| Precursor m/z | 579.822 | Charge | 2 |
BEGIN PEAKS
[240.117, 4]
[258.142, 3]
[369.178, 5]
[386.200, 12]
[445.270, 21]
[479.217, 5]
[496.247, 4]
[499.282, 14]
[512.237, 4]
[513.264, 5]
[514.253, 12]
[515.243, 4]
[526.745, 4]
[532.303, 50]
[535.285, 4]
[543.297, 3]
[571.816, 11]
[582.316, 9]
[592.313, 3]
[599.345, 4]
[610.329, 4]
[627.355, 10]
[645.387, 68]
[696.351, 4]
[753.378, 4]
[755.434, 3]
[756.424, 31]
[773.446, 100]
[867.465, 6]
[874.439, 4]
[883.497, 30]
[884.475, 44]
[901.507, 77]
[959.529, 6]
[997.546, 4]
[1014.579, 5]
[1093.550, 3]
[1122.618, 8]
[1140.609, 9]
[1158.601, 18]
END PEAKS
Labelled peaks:
ion	m/z
y4	445.270
y5 +S	532.303
y6 +L	645.387
y7 +Q	773.446
y8 +Q	901.507
y9 +L	1014.579
b3 +GSL	258.142
b4 +Q	386.200
b5 +Q	514.253
b9	884.475
y7-18	755.434
y7-17	756.424
y8-18	883.497
y9-17	997.546
y9-17^2	499.282
b4-17	369.178
b5-18	496.247
b7-18	696.351
b8-18	753.378
Interpretation: GSLQQLSGIQK
Confidence in the match: near certain, 99%
Also possible: none in contention
Molecular formula: C49H87N15O17
Calculated monoisotopic mass: 1157.6404 Da
Neutral mass: 1157.629 Da
Residues whose order the peaks leave open: G1-S2, G8-I9, Q10-K11

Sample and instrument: Biological source: Periconia digitata. Recorded for this sample: strain: Y3 (CNCM I-4278); material: mycelium. For digestion, trypsin was used. The data come from timsTOF Pro.